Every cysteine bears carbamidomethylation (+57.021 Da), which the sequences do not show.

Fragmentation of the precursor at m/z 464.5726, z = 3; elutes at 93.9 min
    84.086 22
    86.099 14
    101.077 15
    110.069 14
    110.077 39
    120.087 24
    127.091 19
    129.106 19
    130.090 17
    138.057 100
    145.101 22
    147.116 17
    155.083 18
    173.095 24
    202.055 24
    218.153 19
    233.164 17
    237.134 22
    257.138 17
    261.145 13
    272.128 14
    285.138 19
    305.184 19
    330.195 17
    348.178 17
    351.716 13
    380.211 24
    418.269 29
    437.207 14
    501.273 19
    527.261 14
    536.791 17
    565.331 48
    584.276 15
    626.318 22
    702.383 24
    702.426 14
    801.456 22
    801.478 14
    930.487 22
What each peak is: 218.153 (y2); 305.184 (y3); 418.269 (y4); 565.331 (y5); 702.383 (y6); 801.456 (y7); 930.487 (y8); 501.273 (y9(2+)); 536.791 (y10(2+)); 86.099 (imm. L/I); 110.069 (imm. H)
Candidates, best first:
- AM[Oxidation]TAAEVHFLSAK	0.99
PTMs: oxidation on M2
Mass error: +3.2 ppm
Bonds covered: 9 of 12
Precursor neutral mass: 1390.696 Da
Residues whose order the peaks leave open: A1-T3, A12-K13

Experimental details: Sample conditions: organism: Helicobacter pylori. The proteins had been digested by trypsin.